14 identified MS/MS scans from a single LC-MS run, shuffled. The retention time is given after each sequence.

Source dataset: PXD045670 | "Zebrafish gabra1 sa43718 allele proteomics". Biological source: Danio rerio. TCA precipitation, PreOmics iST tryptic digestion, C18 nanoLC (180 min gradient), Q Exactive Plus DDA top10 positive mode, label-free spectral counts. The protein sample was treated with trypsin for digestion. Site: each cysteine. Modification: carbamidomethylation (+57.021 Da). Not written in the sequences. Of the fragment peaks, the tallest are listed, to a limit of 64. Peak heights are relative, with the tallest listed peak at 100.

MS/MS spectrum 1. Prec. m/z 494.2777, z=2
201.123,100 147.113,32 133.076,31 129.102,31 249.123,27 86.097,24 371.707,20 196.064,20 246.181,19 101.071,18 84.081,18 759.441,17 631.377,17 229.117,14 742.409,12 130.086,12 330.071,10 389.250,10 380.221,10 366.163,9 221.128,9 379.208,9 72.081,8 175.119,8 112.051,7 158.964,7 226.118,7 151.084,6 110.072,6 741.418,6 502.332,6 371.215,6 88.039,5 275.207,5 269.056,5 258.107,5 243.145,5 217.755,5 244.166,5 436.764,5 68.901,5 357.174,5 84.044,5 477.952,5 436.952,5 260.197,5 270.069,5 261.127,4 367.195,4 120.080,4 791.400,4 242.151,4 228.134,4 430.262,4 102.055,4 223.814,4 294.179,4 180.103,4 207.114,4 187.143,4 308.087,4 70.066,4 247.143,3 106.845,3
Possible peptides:
1. DIQEINKK (0.99)
Peak labels: 147.11 [y1], 275.21 [y2], 389.25 [y3], 502.33 [y4], 631.38 [y5], 759.44 [y6], 380.22 [y6²⁺], 436.76 [y7²⁺], 229.12 [b2], 357.17 [b3], 129.10 [y1-H2O], 130.09 [y1-NH3], 741.42 [y6-H2O], 742.41 [y6-NH3], 371.22 [y6-H2O²⁺], 371.71 [y6-NH3²⁺], 88.04 [a1], 201.12 [a2], 228.13 [IN internal], 242.15 [IQ internal], 243.15 [NK internal], 258.11 [QE internal], 84.04 [imm E-H2O], 84.08 [imm K-NH3], 86.10 [imm L/I], 101.07 [imm Q], 102.06 [imm E]
tR = 68.2 min

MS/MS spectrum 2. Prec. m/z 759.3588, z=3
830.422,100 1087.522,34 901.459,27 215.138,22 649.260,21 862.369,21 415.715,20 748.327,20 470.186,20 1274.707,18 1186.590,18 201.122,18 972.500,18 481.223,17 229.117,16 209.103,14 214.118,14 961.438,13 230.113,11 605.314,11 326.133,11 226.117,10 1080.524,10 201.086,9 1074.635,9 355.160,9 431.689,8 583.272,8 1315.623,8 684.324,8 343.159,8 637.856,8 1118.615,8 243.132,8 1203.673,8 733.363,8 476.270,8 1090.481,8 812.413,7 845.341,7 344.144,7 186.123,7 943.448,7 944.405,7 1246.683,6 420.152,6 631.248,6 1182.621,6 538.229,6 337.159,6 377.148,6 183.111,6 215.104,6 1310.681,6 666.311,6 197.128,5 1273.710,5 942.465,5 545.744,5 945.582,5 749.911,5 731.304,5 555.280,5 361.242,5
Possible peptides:
1. TQM[Oxidation]SGQVNVEVDAAPQEDLTK (0.99)
Peak labels: 361.24 [y3], 476.27 [y4], 605.31 [y5], 733.36 [y6], 830.42 [y7], 415.72 [y7²⁺], 901.46 [y8], 972.50 [y9], 1087.52 [y10], 1186.59 [y11], 1315.62 [y12], 230.11 [b2], 377.15 [b3], 649.26 [b6], 748.33 [b7], 862.37 [b8], 961.44 [b9], 1090.48 [b10], 812.41 [y7-H2O], 631.25 [b6-H2O], 684.32 [b7-CH4SO], 731.30 [b7-NH3], 845.34 [b8-NH3], 944.41 [b9-NH3], 186.12 [VN-CO internal], 197.13 [LT-H2O internal], 201.12 [VE-CO internal], 214.12 [VN internal], 215.10 [VD internal], 215.14 [LT internal], 226.12 [PQ internal], 229.12 [VE internal], 326.13 [EVD-H2O internal], 343.16 [NVE internal], 344.14 [EVD internal], 355.16 [PQE internal], 420.15 [QM[Oxidation]SG internal], 470.19 [PQED internal], 583.27 [PQEDL internal]
tR = 141.5 min

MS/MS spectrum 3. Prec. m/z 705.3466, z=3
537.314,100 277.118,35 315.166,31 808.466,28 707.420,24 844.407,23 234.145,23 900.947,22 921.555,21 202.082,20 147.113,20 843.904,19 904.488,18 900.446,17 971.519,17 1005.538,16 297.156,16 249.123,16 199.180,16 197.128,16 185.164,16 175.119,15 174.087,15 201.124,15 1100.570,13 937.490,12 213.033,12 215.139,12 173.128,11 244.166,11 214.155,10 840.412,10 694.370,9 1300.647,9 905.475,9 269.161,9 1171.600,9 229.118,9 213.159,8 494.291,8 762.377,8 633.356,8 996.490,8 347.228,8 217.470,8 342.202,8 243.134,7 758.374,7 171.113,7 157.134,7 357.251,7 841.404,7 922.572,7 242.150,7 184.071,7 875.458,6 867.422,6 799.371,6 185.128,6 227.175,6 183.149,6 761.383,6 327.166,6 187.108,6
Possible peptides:
1. NSIIGNSQEAYKDAFEISK (0.90)
Peak labels: 147.11 [y1], 234.15 [y2], 347.23 [y3], 694.37 [y6], 937.49 [y8], 1100.57 [y9], 1171.60 [y10], 1300.65 [y11], 758.37 [y13²⁺], 843.90 [y15²⁺], 900.45 [y16²⁺], 202.08 [b2], 315.17 [b3], 184.07 [b2-H2O], 297.16 [b3-H2O], 996.49 [b10-H2O], 174.09 [a2], 844.41 [y15²⁺ M+1], 900.95 [y16²⁺ M+1]
tR = 156.0 min

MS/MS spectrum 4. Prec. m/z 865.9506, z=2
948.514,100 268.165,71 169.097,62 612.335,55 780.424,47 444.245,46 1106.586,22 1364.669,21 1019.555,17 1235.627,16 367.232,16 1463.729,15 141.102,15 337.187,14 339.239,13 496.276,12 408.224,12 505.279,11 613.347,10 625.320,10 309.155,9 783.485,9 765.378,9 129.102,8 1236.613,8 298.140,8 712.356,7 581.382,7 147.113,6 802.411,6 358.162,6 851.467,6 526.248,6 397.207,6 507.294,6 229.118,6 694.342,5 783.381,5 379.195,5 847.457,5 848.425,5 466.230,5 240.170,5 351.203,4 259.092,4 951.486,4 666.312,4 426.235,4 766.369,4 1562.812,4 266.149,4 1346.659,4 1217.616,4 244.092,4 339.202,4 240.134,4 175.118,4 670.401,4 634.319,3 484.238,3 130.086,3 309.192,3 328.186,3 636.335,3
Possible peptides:
1. PAVVEESAPAPAPAPAEK (0.99)
Peak labels: 147.11 [y1], 444.25 [y4], 612.34 [y6], 780.42 [y8], 851.47 [y9], 426.24 [y9²⁺], 948.51 [y10], 1019.56 [y11], 1106.59 [y12], 1235.63 [y13], 1364.67 [y14], 1463.73 [y15], 1562.81 [y16], 169.10 [b2], 268.17 [b3], 367.23 [b4], 496.28 [b5], 625.32 [b6], 712.36 [b7], 783.38 [b8], 951.49 [b10], 129.10 [y1-H2O], 130.09 [y1-NH3], 1217.62 [y13-H2O], 1346.66 [y14-H2O], 694.34 [b7-H2O], 765.38 [b8-H2O], 141.10 [a2], 240.17 [a3], 339.24 [a4], 229.12 [VE internal], 240.13 [APA internal], 259.09 [EE internal], 266.15 [PAP internal], 298.14 [PAE internal], 328.19 [VVE internal], 337.19 [APAP internal], 358.16 [VEE internal], 466.23 [PAPAE internal], 505.28 [PAPAPA internal]
tR = 118.9 min

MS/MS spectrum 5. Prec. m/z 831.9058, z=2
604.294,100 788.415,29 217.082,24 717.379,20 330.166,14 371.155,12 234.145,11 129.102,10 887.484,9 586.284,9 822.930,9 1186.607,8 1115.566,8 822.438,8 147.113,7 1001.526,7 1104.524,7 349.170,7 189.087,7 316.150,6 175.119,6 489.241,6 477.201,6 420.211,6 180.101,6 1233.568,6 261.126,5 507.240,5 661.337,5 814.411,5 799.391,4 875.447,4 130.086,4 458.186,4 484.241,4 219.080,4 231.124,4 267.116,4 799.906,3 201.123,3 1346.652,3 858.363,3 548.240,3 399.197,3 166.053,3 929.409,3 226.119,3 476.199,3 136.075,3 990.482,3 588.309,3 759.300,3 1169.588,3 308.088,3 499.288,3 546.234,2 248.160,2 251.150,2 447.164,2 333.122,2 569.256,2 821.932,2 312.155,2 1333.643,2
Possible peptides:
1. SELM[Oxidation]ANNVALPSADSK (0.99)
Peak labels: 147.11 [y1], 234.15 [y2], 349.17 [y3], 420.21 [y4], 507.24 [y5], 604.29 [y6], 717.38 [y7], 788.42 [y8], 887.48 [y9], 1001.53 [y10], 1115.57 [y11], 1186.61 [y12], 1333.64 [y13], 217.08 [b2], 330.17 [b3], 477.20 [b4], 548.24 [b5], 129.10 [y1-H2O], 130.09 [y1-NH3], 586.28 [y6-H2O], 1169.59 [y12-NH3], 312.16 [b3-H2O], 484.24 [b5-CH4SO], 759.30 [b7-NH3], 858.36 [b8-NH3], 929.41 [b9-NH3], 189.09 [a2], 799.91 [prec-CH4SO²⁺], 219.08 [M[Oxidation]A internal], 261.13 [LM[Oxidation] internal], 333.12 [M[Oxidation]AN internal], 371.16 [PSAD internal], 399.20 [ANNV internal], 447.16 [M[Oxidation]ANN internal], 458.19 [PSADS internal]
tR = 132.4 min

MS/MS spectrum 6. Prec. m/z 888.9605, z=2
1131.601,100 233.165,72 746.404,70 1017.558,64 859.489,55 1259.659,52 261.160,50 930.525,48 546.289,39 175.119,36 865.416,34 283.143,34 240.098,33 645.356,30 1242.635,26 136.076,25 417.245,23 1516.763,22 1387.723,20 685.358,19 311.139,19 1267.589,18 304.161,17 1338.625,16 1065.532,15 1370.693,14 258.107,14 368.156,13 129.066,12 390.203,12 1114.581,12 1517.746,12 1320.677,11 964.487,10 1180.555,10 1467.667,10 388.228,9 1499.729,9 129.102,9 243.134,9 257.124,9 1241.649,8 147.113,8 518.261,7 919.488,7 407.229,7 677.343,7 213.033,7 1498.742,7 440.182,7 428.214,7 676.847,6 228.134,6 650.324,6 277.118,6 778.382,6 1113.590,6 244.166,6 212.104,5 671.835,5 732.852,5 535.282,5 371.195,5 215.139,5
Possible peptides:
1. FLEQQNSALTVEIER (0.99)
Peak labels: 175.12 [y1], 304.16 [y2], 417.25 [y3], 546.29 [y4], 645.36 [y5], 746.40 [y6], 859.49 [y7], 930.53 [y8], 1017.56 [y9], 1131.60 [y10], 1259.66 [y11], 1387.72 [y12], 1516.76 [y13], 261.16 [b2], 390.20 [b3], 518.26 [b4], 1113.59 [y10-H2O], 1114.58 [y10-NH3], 1241.65 [y11-H2O], 1242.64 [y11-NH3], 1370.69 [y12-NH3], 685.36 [y12-H2O²⁺], 1498.74 [y13-H2O], 1499.73 [y13-NH3], 233.17 [a2], 215.14 [LT internal], 240.10 [EQ-H2O internal], 243.13 [LE internal], 257.12 [QQ internal], 258.11 [EQ internal], 371.20 [LEQ internal]
tR = 155.8 min

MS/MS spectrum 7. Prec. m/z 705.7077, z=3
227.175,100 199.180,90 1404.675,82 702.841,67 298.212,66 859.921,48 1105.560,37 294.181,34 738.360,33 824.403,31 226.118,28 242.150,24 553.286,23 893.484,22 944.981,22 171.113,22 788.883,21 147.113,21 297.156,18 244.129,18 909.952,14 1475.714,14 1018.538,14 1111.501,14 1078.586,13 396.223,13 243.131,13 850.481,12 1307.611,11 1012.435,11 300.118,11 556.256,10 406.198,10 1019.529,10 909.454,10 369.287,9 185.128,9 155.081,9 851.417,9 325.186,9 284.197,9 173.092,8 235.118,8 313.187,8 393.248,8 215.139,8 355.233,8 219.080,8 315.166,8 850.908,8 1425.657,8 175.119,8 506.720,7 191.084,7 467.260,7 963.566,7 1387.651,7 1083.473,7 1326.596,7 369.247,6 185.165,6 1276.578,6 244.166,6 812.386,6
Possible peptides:
1. LLAVAATAPSDSPNREEVFK (0.99)
Peak labels: 147.11 [y1], 294.18 [y2], 393.25 [y3], 1018.54 [y8], 1105.56 [y9], 553.29 [y9²⁺], 1307.61 [y11], 1404.68 [y12], 702.84 [y12²⁺], 1475.71 [y13], 738.36 [y13²⁺], 788.88 [y14²⁺], 824.40 [y15²⁺], 859.92 [y16²⁺], 909.45 [y17²⁺], 944.98 [y18²⁺], 227.18 [b2], 298.21 [b3], 1387.65 [y12-NH3], 850.91 [y16-H2O²⁺], 199.18 [a2], 155.08 [AT-H2O internal], 171.11 [AV internal], 173.09 [AT internal], 185.13 [LA internal], 226.12 [AAT-H2O internal], 242.15 [AVA internal], 244.13 [AAT internal], 284.20 [LAV internal], 300.12 [PSD internal], 313.19 [AVAA internal], 315.17 [AATA internal], 355.23 [LAVA internal], 851.42 [y16-H2O²⁺ M+1], 909.95 [y17²⁺ M+1]
tR = 143.0 min

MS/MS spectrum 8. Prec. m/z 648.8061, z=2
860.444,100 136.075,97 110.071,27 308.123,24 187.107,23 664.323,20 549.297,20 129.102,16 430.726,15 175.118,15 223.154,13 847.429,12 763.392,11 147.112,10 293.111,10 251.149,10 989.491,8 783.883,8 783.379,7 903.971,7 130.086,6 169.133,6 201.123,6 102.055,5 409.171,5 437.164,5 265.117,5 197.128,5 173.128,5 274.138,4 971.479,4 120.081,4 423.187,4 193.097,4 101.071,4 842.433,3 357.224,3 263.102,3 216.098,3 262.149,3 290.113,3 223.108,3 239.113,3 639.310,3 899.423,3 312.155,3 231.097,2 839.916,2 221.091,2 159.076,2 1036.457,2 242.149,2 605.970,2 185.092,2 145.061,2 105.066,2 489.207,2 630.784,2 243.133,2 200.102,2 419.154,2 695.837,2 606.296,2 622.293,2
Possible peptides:
1. SGYEPVDSTVSR (0.99)
Peak labels: 175.12 [y1], 262.15 [y2], 549.30 [y5], 664.32 [y6], 763.39 [y7], 860.44 [y8], 430.73 [y8²⁺], 989.49 [y9], 145.06 [b2], 308.12 [b3], 437.16 [b4], 842.43 [y8-H2O], 971.48 [y9-H2O], 290.11 [b3-H2O], 419.15 [b4-H2O], 409.17 [a4], 169.13 [PV-CO internal], 173.13 [TV-CO internal], 187.11 [VS internal], 193.10 [GY-CO internal], 197.13 [PV internal], 201.12 [TV internal], 221.09 [GY internal], 265.12 [YE-CO internal], 293.11 [YE internal], 312.16 [PVD internal], 102.06 [imm E], 136.08 [imm Y]
tR = 108.6 min

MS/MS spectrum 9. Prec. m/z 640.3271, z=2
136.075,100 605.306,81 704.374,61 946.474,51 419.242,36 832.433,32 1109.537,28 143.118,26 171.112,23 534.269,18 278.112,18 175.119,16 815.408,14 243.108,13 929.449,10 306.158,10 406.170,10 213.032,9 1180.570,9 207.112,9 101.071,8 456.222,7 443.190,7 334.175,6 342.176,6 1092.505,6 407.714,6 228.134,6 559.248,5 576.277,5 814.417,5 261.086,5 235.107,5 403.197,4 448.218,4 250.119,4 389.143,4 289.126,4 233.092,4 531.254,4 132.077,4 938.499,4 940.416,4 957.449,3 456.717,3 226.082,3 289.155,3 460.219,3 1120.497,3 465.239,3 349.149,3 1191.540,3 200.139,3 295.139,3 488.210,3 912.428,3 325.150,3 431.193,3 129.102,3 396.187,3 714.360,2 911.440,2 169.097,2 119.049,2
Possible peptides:
1. VAYNQVADIMR (0.99)
Peak labels: 175.12 [y1], 306.16 [y2], 419.24 [y3], 534.27 [y4], 605.31 [y5], 704.37 [y6], 832.43 [y7], 946.47 [y8], 1109.54 [y9], 1180.57 [y10], 171.11 [b2], 334.18 [b3], 448.22 [b4], 576.28 [b5], 814.42 [y7-H2O], 815.41 [y7-NH3], 407.71 [y7-H2O²⁺], 929.45 [y8-NH3], 1092.51 [y9-NH3], 431.19 [b4-NH3], 559.25 [b5-NH3], 143.12 [a2], 200.14 [QV-CO internal], 207.11 [AY-CO internal], 228.13 [QV internal], 235.11 [AY internal], 243.11 [NQ internal], 250.12 [YN-CO internal], 278.11 [YN internal], 342.18 [NQV internal], 349.15 [AYN internal], 406.17 [YNQ internal], 101.07 [imm Q], 136.08 [imm Y]
tR = 147.9 min

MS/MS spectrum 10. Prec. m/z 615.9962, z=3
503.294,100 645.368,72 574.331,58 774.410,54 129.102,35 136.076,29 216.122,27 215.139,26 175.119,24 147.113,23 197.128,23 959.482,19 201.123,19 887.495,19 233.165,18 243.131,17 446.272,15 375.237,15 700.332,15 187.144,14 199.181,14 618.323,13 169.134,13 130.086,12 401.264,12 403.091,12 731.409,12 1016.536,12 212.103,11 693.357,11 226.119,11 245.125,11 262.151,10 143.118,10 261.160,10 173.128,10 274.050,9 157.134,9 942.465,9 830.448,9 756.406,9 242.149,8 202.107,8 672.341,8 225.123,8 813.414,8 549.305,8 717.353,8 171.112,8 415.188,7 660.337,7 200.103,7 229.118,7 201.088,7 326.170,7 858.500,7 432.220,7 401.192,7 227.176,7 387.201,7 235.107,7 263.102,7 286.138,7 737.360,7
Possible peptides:
1. IFNGLDGIEIEAAGALSR (0.99)
Peak labels: 175.12 [y1], 262.15 [y2], 375.24 [y3], 446.27 [y4], 503.29 [y5], 574.33 [y6], 645.37 [y7], 774.41 [y8], 887.50 [y9], 1016.54 [y10], 261.16 [b2], 432.22 [b4], 660.34 [b6], 717.35 [b7], 830.45 [b8], 959.48 [b9], 245.13 [y2-NH3], 756.41 [y8-H2O], 700.33 [b7-NH3], 813.41 [b8-NH3], 942.47 [b9-NH3], 233.17 [a2], 143.12 [GL-CO internal], 171.11 [GL internal], 173.13 [LS-CO internal], 200.10 [AAG internal], 201.09 [EA internal], 201.12 [LS internal], 229.12 [LD internal], 242.15 [GAL internal], 286.14 [GLD internal]
tR = 174.2 min

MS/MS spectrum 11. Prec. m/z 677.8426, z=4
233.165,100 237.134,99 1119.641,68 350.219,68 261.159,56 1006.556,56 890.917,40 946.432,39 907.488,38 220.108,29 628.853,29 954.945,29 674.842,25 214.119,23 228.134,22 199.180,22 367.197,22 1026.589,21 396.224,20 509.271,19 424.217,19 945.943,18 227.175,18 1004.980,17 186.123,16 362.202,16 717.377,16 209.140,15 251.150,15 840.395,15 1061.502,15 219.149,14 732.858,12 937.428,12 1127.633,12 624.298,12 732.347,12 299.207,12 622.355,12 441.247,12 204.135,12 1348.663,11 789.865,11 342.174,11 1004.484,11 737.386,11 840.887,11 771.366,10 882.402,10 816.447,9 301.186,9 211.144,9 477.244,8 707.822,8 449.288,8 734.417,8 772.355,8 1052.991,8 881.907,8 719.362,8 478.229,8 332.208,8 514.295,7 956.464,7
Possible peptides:
1. LFVGGLNVQTTDDGLRNHFEQYGK (0.99)
Peak labels: 204.14 [y2], 367.20 [y3], 624.30 [y5], 771.37 [y6], 1348.66 [y11], 674.84 [y11²⁺], 732.35 [y12²⁺], 789.87 [y13²⁺], 840.40 [y14²⁺], 890.92 [y15²⁺], 954.95 [y16²⁺], 1004.48 [y17²⁺], 1061.50 [y18²⁺], 261.16 [b2], 186.12 [y2-H2O], 477.24 [y4-H2O], 478.23 [y4-NH3], 881.91 [y15-H2O²⁺], 882.40 [y15-NH3²⁺], 945.94 [y16-H2O²⁺], 946.43 [y16-NH3²⁺], 1052.99 [y18-NH3²⁺], 233.17 [a2], 214.12 [VGG internal], 228.13 [GGL internal], 342.17 [NVQ internal], 1004.98 [y17²⁺ M+1]
tR = 162.6 min

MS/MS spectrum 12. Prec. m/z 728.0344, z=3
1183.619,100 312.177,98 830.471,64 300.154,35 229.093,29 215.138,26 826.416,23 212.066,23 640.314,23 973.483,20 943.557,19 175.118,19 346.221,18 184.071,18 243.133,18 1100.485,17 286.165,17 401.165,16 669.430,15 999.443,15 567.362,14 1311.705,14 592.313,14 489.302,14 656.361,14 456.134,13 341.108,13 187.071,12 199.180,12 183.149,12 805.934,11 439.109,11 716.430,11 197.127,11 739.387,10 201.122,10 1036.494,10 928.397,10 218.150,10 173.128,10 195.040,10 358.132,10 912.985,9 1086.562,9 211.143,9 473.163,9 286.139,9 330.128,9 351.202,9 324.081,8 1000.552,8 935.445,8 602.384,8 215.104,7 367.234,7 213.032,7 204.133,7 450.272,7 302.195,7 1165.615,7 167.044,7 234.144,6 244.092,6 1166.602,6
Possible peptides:
1. NNEDVDAIKPLFSVNVDHR (0.99)
Peak labels: 175.12 [y1], 312.18 [y2], 640.31 [y5], 739.39 [y6], 826.42 [y7], 973.48 [y8], 1086.56 [y9], 1183.62 [y10], 592.31 [y10²⁺], 1311.71 [y11], 656.36 [y11²⁺], 805.93 [y14²⁺], 912.99 [y16²⁺], 229.09 [b2], 358.13 [b3], 473.16 [b4], 1165.62 [y10-H2O], 1166.60 [y10-NH3], 212.07 [b2-NH3], 341.11 [b3-NH3], 456.13 [b4-NH3], 183.15 [PL-CO internal], 187.07 [DA internal], 211.14 [PL internal], 215.10 [DV internal], 244.09 [NE internal], 286.14 [VDA internal], 300.15 [DAI internal], 330.13 [DVD internal], 401.17 [DVDA internal]
Probably co-isolated: ELLTAEM[Oxidation]SDVFGK (2+, m/z 728.35): 204.13 [y2], 243.13 [b2], 351.20 [y3], 450.27 [y4], 999.44 [y9], 1100.49 [y10]
tR = 154.4 min

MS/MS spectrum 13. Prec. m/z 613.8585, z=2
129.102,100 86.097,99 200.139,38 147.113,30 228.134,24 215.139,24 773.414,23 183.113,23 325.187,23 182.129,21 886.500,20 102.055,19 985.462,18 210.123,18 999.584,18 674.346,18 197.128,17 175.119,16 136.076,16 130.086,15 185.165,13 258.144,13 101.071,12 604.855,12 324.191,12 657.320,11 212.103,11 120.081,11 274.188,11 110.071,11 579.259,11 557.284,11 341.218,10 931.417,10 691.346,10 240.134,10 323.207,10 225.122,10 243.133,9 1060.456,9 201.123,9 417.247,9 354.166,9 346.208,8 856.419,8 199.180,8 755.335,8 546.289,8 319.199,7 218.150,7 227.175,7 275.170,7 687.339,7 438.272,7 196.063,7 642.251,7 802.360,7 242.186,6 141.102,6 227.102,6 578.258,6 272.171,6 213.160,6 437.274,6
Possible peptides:
1. QVILVQEAAQK (0.99)
Peak labels: 147.11 [y1], 275.17 [y2], 346.21 [y3], 417.25 [y4], 546.29 [y5], 674.35 [y6], 773.41 [y7], 886.50 [y8], 999.58 [y9], 228.13 [b2], 341.22 [b3], 129.10 [y1-H2O], 130.09 [y1-NH3], 258.14 [y2-NH3], 657.32 [y6-NH3], 210.12 [b2-H2O], 323.21 [b3-H2O], 324.19 [b3-NH3], 437.27 [b4-NH3], 101.07 [a1], 200.14 [a2], 604.86 [prec-H2O²⁺], 185.17 [VI-CO internal], 199.18 [IL-CO internal], 213.16 [VI internal], 227.18 [IL internal], 86.10 [imm L/I], 102.06 [imm E]
tR = 120.2 min

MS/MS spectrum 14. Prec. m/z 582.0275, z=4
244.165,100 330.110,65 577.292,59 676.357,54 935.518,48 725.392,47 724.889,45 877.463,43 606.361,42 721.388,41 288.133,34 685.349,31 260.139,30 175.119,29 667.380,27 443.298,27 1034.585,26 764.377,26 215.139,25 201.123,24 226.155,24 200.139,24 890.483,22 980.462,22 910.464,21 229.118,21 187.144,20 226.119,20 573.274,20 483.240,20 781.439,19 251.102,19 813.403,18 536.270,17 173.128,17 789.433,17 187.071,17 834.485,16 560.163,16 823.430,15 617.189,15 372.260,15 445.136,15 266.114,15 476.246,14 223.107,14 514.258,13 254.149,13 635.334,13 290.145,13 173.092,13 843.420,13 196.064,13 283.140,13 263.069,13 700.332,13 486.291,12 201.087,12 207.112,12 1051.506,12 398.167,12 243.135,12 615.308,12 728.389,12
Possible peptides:
1. EAM[Oxidation]DDGEIDGNKVTLDYAKPK (0.99)
Peak labels: 244.17 [y2], 372.26 [y3], 443.30 [y4], 606.36 [y5], 721.39 [y6], 935.52 [y8], 1034.59 [y9], 667.38 [y12²⁺], 724.89 [y13²⁺], 781.44 [y14²⁺], 201.09 [b2], 226.16 [y2-H2O], 330.11 [b3-H2O], 445.14 [b4-H2O], 560.16 [b5-H2O], 617.19 [b6-H2O], 173.09 [a2], 725.39 [y13²⁺ M+1]
Probably co-isolated: TWIEVSGSSAK (2+, m/z 582.80): 288.13 [b2], 536.27 [y6], 635.33 [y7], 764.38 [y8], 877.46 [y9]
tR = 125.5 min